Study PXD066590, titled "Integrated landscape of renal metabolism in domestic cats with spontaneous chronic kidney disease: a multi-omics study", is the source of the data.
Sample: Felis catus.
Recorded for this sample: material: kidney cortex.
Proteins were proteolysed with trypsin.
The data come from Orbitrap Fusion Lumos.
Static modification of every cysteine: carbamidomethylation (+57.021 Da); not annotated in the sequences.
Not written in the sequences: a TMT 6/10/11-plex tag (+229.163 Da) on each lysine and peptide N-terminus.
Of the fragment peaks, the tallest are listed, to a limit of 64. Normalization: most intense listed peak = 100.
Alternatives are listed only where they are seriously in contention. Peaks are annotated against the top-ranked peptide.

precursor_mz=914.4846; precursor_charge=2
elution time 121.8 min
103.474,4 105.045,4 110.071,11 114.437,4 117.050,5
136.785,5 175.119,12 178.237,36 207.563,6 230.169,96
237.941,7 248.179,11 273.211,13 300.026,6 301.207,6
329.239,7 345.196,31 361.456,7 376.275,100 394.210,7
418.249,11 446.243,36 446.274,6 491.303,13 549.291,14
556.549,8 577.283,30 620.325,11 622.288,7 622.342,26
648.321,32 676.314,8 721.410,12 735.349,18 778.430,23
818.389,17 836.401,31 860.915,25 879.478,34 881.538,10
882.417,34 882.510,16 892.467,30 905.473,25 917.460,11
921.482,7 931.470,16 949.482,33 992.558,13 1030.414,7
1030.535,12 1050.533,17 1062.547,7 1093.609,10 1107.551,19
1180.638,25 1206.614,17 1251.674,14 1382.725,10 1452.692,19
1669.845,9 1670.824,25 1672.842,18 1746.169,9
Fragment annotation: 230.169 is tag ion, 345.196 is b1, 376.275 is y1, 418.249 is a2, 446.243 is b2, 491.303 is y2, 549.291 is a3, 577.283 is b3, 620.325 is a4, 622.342 is y3, 648.321 is b4, 721.410 is y4, 735.349 is b5, 778.430 is y5, 818.389 is b6-H2O, 836.401 is b6, 879.478 is y6, 905.473 is precursor-H2O²⁺, 921.482 is a7, 931.470 is b7-H2O, 949.482 is b7, 992.558 is y7, 1050.533 is b8, 1093.609 is y8, 1107.551 is b9, 1180.638 is y9, 1206.614 is b10, 1251.674 is y10, 1382.725 is y11, 1452.692 is b12
Ranking:
1. DTMASTITGVMDK (0.99)
Modifications: only the fixed ones
Chemical formula: C71[13C]8H136N16[15N]2O26S2
Calculated monoisotopic mass: 1826.9524 Da
Precursor mass error: +1.2 ppm
Share of listed intensity explained: 66%
Backbone bonds with an ion: 12 of 12
Taxon: Felis catus